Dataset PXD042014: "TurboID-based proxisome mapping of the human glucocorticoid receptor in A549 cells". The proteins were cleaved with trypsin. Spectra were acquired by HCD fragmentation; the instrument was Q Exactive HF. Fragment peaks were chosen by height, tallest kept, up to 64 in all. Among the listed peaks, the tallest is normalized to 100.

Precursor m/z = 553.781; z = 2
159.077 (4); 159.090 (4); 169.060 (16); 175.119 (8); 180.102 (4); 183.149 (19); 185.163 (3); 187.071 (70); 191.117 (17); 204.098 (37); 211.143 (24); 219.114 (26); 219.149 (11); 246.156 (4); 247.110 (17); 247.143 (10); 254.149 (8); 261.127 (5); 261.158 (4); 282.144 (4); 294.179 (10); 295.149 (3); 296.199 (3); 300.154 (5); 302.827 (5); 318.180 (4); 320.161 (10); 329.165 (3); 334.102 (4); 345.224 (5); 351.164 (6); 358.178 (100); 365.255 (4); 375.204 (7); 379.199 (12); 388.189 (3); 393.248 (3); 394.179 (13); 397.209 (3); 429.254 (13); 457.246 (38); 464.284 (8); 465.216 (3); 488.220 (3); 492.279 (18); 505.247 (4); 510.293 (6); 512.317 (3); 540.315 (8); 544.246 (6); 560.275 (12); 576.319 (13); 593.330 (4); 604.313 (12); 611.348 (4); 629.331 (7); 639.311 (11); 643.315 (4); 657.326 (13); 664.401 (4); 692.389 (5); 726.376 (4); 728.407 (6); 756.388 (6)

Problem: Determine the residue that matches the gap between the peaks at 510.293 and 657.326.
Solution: The separation is 147.033, consistent with methionine (M) with oxidation at residue mass 147.035.

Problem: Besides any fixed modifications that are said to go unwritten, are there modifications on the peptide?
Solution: Yes. Reportable: oxidation on M6.

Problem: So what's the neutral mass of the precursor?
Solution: Using (m/z − 1.00728) × 2, the mass is 1105.547 Da.

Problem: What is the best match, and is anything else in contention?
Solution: EGLPLM(+15.99)VFAN (prob. 0.99)

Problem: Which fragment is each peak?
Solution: a2+ (159.077), b2-H2O+ (169.060), b2+ (187.071), y2+ (204.098), b3-H2O+ (282.144), b3+ (300.154), internal VFA (318.180), y3+ (351.164), internal PLM(+15.99) (358.178), b4-H2O+ (379.199), internal M(+15.99)VF (394.179), b4+ (397.209), internal PLM(+15.99)V (457.246), internal M(+15.99)VFA (465.216), b5-H2O+ (492.279), b5+ (510.293), b6-CH4SO+ (593.330), internal PLM(+15.99)VF (604.313), a6+ (629.331), b6-H2O+ (639.311), b6+ (657.326), b7+ (756.388)

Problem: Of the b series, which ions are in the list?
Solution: b2, b3, b4, b5, b6 and b7.

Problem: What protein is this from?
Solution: Acetyl-CoA carboxylase 1 (ACACA, Q13085), residues 2036 to 2045.